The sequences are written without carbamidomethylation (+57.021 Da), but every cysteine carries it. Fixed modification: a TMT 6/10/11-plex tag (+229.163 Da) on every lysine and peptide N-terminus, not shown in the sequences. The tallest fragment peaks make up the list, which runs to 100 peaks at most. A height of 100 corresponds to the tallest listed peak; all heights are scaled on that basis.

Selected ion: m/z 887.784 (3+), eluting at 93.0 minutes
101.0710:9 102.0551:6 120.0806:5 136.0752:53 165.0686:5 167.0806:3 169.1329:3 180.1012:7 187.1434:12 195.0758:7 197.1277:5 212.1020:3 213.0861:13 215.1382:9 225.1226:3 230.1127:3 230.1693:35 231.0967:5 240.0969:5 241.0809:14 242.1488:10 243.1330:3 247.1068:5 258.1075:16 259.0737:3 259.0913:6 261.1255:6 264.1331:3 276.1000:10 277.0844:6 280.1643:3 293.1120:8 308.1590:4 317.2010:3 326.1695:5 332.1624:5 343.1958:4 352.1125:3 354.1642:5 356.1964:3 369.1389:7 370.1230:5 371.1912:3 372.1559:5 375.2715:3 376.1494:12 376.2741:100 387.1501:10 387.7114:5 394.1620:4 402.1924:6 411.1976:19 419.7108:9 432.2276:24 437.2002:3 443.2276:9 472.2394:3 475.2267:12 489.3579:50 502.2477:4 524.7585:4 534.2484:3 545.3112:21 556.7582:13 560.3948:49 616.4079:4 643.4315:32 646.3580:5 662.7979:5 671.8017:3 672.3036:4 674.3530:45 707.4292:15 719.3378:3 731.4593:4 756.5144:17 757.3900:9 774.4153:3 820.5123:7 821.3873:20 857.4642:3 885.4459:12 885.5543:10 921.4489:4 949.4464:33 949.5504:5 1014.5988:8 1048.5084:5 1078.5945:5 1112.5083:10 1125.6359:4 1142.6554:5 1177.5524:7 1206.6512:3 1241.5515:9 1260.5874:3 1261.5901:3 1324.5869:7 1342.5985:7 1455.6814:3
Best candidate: SDLEM(+15.99)QYETLQEELM(+15.99)ALK
P(correct): 99%
PTMs: oxidation on M5 and oxidation on M15
Calculated monoisotopic mass: 2660.3331 Da
Intensity explained: 80%
Backbone bonds with an ion: 17 of 17
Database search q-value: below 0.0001
Protein match: Keratin, type I cytoskeletal 9 (KRT9, P35527)
Residues: 272-289
Species: Homo sapiens
Precursor neutral mass: 2660.330 Da
Peak annotations:
imm. Q 101.0710
imm. E 102.0551
imm. Y 136.0752
int(TL-CO) 187.1434
int(TL-H2O) 197.1277
int(ET-H2O) 213.0861
int(TL) 215.1382
int(LE-H2O) 225.1226
int(QE-CO) 230.1127
cleaved tag 230.1693
int(ET) 231.0967
int(QE-H2O) 240.0969
int(EE-H2O) 241.0809
int(LQ) 242.1488
int(LE) 243.1330
int(QE) 258.1075
int(EM(+15.99)-H2O) 259.0737
int(EE) 259.0913
int(LM(+15.99)) 261.1255
int(M(+15.99)Q) 276.1000
int(EM(+15.99)) 277.0844
int(YE) 293.1120
b1 317.2010
int(LM(+15.99)A) 332.1624
int(TLQ) 343.1958
int(QEE-H2O) 369.1389
int(LQE) 371.1912
int(YET-H2O) 376.1494
y1 376.2741
int(QEE) 387.1501
int(YET) 394.1620
b2 432.2276
int(ETLQ) 472.2394
y2 489.3579
b3 545.3112
y3 560.3948
y4-CH4SO 643.4315
a4 646.3580
b4 674.3530
y4 707.4292
y5-CH4SO 756.5144
b5-CH4SO 757.3900
y5 820.5123
b5 821.3873
b6-CH4SO 885.4459
y6-CH4SO 885.5543
a6 921.4489
b6 949.4464
y6 949.5504
y7-CH4SO 1014.5988
b7-CH4SO 1048.5084
y7 1078.5945
b7 1112.5083
y8-CH4SO 1142.6554
b8-CH4SO 1177.5524
y8 1206.6512
b8 1241.5515
b9-H2O 1324.5869
b9 1342.5985
b10 1455.6814

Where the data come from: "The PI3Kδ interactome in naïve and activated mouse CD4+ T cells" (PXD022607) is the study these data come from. The origin of the sample is Mus musculus. The sample: material: CD4+ T cell blasts; extract: streptavidin affinity purification; mixed: p110δ-AviTag vs control pull-down, unstimulated vs TCR-stimulated. The enzyme used for digestion was trypsin. For these measurements the instrument was Q Exactive Plus and fragmentation was done by HCD.